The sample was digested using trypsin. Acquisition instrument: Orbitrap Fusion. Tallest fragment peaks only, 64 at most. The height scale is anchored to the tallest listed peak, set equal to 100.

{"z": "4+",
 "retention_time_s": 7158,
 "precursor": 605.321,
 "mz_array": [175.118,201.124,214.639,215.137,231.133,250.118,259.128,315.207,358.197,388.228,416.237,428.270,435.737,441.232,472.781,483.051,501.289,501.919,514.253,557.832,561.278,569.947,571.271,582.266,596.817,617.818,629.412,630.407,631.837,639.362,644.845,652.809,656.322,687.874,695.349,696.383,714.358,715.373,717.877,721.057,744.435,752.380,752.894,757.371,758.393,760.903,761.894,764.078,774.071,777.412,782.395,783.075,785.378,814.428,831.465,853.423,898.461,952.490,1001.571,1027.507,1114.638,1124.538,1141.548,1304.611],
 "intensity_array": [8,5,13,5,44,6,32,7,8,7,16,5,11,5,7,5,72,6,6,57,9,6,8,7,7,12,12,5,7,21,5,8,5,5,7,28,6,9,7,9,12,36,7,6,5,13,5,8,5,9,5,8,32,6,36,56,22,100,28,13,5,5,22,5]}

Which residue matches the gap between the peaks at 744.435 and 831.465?
The interval measures 87.030 and matches serine (S), residue mass 87.032.

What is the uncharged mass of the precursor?
2417.255 Da, the result of (m/z minus 1.00728) times 4.

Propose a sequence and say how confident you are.
AGELREELENYLGISDLKNVR [99%]

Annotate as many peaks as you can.
175.118 -> y1, 201.124 -> int(IS), 315.207 -> y5^2, 388.228 -> y3, 416.237 -> y7^2, 472.781 -> y8^2, 501.289 -> y9^2, 514.253 -> b9^2, 557.832 -> y10^2, 571.271 -> b10^2, 629.412 -> y5, 639.362 -> y11^2, 652.809 -> b11^2, 687.874 -> y12-NH3^2, 696.383 -> y12^2, 721.057 -> y18^3, 744.435 -> y6, 760.903 -> y13^2, 764.078 -> y19^3, 783.075 -> y20^3, 785.378 -> b7, 831.465 -> y7, 898.461 -> b8, 1001.571 -> y9, 1027.507 -> b9, 1141.548 -> b10, 1304.611 -> b11